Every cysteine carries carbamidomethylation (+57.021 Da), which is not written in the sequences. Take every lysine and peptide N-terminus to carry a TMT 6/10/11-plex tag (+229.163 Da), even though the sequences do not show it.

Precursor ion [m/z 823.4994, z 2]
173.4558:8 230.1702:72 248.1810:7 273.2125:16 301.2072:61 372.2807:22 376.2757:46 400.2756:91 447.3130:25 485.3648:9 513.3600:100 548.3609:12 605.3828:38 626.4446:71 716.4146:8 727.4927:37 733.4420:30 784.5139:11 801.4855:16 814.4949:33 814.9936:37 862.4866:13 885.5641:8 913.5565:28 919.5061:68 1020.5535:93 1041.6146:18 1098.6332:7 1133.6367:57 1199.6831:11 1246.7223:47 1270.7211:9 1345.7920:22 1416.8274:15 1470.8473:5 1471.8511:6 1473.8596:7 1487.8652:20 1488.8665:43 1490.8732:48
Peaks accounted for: 230.1702 = cleaved tag, 273.2125 = a1+, 301.2072 = b1+, 372.2807 = a2+, 376.2757 = y1+, 400.2756 = b2+, 447.3130 = y2+, 485.3648 = a3+, 513.3600 = b3+, 548.3609 = y3+, 605.3828 = y4+, 626.4446 = b4+, 716.4146 = y5-NH3+, 727.4927 = b5+, 733.4420 = y5+, 784.5139 = b6+, 814.4949 = p-H2O++, 814.9936 = p-H2O++ isotope, 862.4866 = y6+, 885.5641 = a7+, 913.5565 = b7+, 919.5061 = y7+, 1020.5535 = y8+, 1041.6146 = b8+, 1098.6332 = b9+, 1133.6367 = y9+, 1199.6831 = b10+, 1246.7223 = y10+, 1270.7211 = b11+, 1345.7920 = y11+
Hits:
1) AVLLTGEQGTAK (near certain)
Chemical formula: C67[13C]8H130N16[15N]2O22 | Precursor mass error: +1.6 ppm | Matched intensity: 86% | Bonds covered: 11 of 11 | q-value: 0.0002 | Neutral mass: 1644.984 Da | Order taken from the database: none

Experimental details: The sample was prepared from Homo sapiens. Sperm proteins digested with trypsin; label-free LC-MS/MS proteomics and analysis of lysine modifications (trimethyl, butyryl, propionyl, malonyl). Sample conditions: material: sperm from semen; clinical group: normal. Enzyme: trypsin. The measurements used Orbitrap Fusion as the mass spectrometer and HCD for fragmentation.